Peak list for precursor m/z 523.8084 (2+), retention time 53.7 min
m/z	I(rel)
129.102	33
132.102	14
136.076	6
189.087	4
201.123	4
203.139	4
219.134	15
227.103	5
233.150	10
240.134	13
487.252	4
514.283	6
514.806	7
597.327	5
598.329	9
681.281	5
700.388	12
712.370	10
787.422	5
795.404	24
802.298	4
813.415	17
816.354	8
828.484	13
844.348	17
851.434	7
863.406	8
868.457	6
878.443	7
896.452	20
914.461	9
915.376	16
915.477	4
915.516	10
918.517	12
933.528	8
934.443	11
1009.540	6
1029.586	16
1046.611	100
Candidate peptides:
#1 KDLETLKSL, weak
#2 KLESELKSL, weak
Marked peaks (first sequence): 132.102 = y1; 201.123 = y2-H2O; 219.134 = y2; 227.103 = b2-NH3; 514.806 = parent-H2O²⁺; 700.388 = b6; 828.484 = b7; 915.516 = b8; 918.517 = y8; 1046.611 = parent

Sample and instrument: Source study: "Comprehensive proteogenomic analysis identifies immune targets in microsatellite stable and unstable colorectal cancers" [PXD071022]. The analysed material came from Homo sapiens. Prep note: protease digestion skipped. Instrument | Orbitrap Ascend.